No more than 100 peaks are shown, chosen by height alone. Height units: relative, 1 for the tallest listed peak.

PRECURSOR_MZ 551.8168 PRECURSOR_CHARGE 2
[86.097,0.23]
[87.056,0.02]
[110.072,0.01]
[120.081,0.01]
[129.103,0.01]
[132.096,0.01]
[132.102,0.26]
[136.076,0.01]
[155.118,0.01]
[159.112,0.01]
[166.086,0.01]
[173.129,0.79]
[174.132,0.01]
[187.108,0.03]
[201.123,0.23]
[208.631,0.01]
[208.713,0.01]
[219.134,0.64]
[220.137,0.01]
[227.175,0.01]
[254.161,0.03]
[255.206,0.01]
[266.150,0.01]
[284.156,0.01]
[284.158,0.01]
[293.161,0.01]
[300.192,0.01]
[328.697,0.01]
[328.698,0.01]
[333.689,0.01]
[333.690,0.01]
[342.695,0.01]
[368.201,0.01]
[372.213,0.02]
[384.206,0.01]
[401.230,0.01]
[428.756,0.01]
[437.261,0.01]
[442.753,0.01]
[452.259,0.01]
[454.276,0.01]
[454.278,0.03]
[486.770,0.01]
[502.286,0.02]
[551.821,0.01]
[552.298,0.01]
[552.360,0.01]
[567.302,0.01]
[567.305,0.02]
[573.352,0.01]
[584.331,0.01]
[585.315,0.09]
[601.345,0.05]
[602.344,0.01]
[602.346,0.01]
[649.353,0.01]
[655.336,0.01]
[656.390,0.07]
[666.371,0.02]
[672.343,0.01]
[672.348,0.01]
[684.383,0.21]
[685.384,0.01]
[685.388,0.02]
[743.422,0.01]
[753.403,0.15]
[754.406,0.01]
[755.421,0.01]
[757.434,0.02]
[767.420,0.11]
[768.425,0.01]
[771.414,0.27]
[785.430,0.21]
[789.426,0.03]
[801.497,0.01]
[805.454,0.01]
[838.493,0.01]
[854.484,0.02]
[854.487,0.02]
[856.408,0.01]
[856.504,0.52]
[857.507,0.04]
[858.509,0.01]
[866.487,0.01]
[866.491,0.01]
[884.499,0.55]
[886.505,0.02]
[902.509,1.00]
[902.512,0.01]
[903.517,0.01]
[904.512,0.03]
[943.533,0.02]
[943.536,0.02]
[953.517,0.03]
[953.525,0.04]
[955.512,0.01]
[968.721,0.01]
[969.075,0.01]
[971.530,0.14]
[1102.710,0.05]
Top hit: SLPRFPSVSL (prob. 0.99)
Modified residues: none
Formula: C51H83N13O14
Precursor error: +0.7 ppm
Share of listed intensity explained: 84%
Cleavages seen: 7 of 9
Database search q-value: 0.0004
Organism: Homo sapiens
Observed mass: 1101.619 Da
Order not shown by the fragments: S1-L2, P6-S7
Labelled peaks:
- imm L/I, 86.097
- imm F, 120.081
- y1, 132.102
- internal-SV-28, 159.112
- a2, 173.129
- a2 iso1, 174.132
- internal-SV, 187.108
- b2, 201.123
- y2, 219.134
- y2 iso1, 220.137
- internal-PR, 254.161
- internal-PSV-18, 266.150
- internal-PSV, 284.158
- y3-18, 300.192
- internal-PRF, 401.230
- b8^2, 442.753
- b4, 454.278
- y5, 502.286
- a5, 573.352
- internal-PRFPS, 585.315
- b5, 601.345
- b5 iso1, 602.344
- b5 iso1, 602.346
- y6, 649.353
- internal-PRFPSV, 684.383
- internal-PRFPSV iso1, 685.384
- internal-PRFPSV iso1, 685.388
- a7, 757.434
- b7-18, 767.420
- b7-18 iso1, 768.425
- b7, 785.430
- y7, 805.454
- a8, 856.504
- a8 iso1, 857.507
- a8 iso2, 858.509
- b8-18, 866.487
- b8, 884.499
- y8, 902.509
- y8 iso1, 903.517
- a9, 943.536
- b9-18, 953.517
- b9, 971.530

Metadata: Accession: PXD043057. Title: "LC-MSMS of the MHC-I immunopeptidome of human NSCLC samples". The sample is from Homo sapiens. Sample details: material: lung tumor tissue; clinical group: non-small cell lung carcinoma; extract: MHC class I immunoprecipitation (W6/32), eluted peptides. The peptides were not produced by a protease digestion step. These spectra were measured on orbitrap.